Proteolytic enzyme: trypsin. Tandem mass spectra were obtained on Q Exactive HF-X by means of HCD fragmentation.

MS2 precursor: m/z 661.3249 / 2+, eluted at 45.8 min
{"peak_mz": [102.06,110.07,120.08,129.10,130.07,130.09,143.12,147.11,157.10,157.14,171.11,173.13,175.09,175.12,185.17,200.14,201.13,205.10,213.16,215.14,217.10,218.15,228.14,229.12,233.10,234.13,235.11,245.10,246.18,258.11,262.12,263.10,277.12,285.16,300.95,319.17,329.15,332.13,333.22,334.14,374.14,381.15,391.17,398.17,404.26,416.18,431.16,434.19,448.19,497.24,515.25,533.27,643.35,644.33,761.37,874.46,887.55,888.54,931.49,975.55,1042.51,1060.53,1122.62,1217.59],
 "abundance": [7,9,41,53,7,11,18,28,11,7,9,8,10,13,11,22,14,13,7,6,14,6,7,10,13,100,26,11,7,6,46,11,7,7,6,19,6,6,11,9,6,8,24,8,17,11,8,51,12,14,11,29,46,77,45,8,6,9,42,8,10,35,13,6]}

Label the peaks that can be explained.
  102.06 imm E
  120.08 imm F
  129.10 y1-H2O+
  130.09 y1-NH3+
  143.12 internal GI-CO
  147.11 y1+
  171.11 internal GI
  185.17 internal IV-CO
  201.13 internal VE-CO
  213.16 internal IV
  229.12 internal VE
  234.13 a2+
  245.10 b2-NH3+
  262.12 b2+
  277.12 internal FE
  319.17 y3+
  334.14 internal FEG
  374.14 b3-NH3+
  391.17 b3+
  416.18 y4-H2O+
  431.16 b4-NH3+
  434.19 y4+
  448.19 b4+
  515.25 y5-H2O+
  533.27 y5+
  761.37 y7+
  874.46 y8+
  931.49 y9+
  1042.51 y10-H2O+
  1060.53 y10+

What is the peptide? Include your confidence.
- NFEGIVEVN[Deamidated]GDK (prob. 99%)

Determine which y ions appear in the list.
y1, y3, y4, y5, y7, y8, y9 and y10.

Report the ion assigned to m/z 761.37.
m/z 761.37 represents y7+, namely the last 7 residues (VEVNGDK), charge 1+.

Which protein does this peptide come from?
ATP-binding cassette domain-containing protein (KII88_01770, A0AB35FXN7, Leuconostoc gelidum), residues 59 to 70 (shared; other genes: 1).